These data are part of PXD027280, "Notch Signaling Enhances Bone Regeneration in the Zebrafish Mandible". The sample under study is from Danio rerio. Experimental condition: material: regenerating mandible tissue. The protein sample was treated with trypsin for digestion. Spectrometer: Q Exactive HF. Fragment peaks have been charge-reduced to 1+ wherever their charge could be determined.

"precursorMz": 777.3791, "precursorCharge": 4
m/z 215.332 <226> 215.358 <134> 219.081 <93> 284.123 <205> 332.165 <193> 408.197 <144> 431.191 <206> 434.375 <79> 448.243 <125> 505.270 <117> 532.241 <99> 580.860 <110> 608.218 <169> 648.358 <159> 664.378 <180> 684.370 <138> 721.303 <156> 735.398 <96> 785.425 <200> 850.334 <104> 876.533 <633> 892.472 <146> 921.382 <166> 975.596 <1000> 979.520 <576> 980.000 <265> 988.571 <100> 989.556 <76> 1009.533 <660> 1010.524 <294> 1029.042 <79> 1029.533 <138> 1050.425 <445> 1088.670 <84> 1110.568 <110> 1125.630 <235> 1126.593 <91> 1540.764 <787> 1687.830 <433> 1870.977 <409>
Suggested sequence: YDAEEIEAEVSSDVTTEIHNIITTDAIK - 90%
Formula: C133H212N32O53
Theoretical neutral mass: 3105.4877 Da
Error: -0.1 ppm
Intensity explained: 32%
Observed mass: 3105.487 Da
Ions assigned:
608.218 → b5
648.358 → y6
684.370 → y12^2
721.303 → b6
785.425 → y14^2
850.334 → b7
892.472 → y16^2
921.382 → b8
979.520 → y18^2
988.571 → y9
1029.042 → y19^2
1050.425 → b9
1125.630 → y10
1870.977 → y17